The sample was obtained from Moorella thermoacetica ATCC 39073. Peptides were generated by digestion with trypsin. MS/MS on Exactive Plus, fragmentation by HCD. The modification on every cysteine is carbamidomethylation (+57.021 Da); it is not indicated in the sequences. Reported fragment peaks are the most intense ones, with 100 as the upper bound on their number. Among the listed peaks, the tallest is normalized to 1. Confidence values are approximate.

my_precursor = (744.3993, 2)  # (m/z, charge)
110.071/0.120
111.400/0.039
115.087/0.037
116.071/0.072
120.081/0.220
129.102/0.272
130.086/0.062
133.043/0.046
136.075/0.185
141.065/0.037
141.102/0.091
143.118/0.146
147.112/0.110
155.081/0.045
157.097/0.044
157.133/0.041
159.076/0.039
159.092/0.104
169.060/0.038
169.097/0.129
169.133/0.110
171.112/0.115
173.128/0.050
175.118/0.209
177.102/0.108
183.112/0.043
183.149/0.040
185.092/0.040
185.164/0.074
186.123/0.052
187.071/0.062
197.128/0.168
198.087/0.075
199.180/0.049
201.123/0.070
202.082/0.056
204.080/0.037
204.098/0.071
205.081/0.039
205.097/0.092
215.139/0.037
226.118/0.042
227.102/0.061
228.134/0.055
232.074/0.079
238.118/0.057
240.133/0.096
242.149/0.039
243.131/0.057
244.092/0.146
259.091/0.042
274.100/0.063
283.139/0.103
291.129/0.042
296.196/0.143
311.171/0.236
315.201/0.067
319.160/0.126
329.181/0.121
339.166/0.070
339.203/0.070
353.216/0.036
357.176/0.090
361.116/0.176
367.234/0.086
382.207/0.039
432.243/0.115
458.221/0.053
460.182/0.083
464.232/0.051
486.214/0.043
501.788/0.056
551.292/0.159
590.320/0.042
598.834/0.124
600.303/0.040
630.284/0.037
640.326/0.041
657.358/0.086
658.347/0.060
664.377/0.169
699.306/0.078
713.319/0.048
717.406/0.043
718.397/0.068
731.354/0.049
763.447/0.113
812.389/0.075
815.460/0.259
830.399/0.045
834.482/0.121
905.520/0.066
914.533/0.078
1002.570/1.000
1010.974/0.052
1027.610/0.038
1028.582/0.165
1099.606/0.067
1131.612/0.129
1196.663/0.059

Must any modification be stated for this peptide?
Nope.

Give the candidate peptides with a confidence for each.
EGGLEPAAVIGGYVR
Certainty: secure

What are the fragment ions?
136.075 is immonium Y; 159.076 is a2; 169.060 is b2-H2O; 175.118 is y1; 187.071 is b2; 228.134 is int(GGL); 240.133 is int(PAA); 242.149 is int(AAV); 244.092 is b3; 329.181 is a4; 339.166 is b4-H2O; 339.203 is int(PAAV); 357.176 is b4; 458.221 is a5; 486.214 is b5; 501.788 is y10^2; 551.292 is y5; 664.377 is y6; 763.447 is y7; 834.482 is y8; 905.520 is y9; 1002.570 is y10; 1131.612 is y11
Likely also present: CAEVGITVPVVASNA, 2+, precursor 743.88. Ions: 204.098 is y2; 232.074 is b2; 291.129 is y3; 361.116 is b3; 460.182 is b4; 657.358 is y7